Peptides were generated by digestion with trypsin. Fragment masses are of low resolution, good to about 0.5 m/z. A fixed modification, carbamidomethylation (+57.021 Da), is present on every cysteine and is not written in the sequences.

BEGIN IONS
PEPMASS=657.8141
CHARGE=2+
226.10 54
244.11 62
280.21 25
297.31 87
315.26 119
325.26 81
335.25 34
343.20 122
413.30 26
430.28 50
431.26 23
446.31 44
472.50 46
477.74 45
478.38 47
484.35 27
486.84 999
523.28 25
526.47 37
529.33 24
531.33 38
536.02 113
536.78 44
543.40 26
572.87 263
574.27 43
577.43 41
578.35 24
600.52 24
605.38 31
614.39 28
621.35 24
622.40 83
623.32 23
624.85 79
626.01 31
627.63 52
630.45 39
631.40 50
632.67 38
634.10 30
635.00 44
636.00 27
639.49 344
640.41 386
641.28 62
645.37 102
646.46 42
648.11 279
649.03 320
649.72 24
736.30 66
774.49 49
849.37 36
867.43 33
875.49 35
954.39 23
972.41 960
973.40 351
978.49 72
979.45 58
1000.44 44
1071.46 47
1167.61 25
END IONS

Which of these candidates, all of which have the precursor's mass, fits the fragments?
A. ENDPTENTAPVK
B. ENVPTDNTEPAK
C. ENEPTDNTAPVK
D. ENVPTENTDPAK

The answer is ENVPTENTDPAK, option D. The matched b and y ions number 8 for A, 10 for B, 6 for C and 13 for D.

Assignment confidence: 99%
Fragment annotation: b2-H2O = 226.10, b2 = 244.11, y3-H2O = 297.31, y3 = 315.26, b3-H2O = 325.26, b3 = 343.20, y4-NH3 = 413.30, y4 = 430.28, y9++ = 486.84, b5-H2O = 523.28, y5 = 531.33, y6 = 645.37, y6 M+1 = 646.46, precursor-H2O++ = 649.03, y7 = 774.49, b8-H2O = 867.43, y8 = 875.49, y9-H2O = 954.39, y9 = 972.41, y9 M+1 = 973.40, b9 = 1000.44, y11-H2O = 1167.61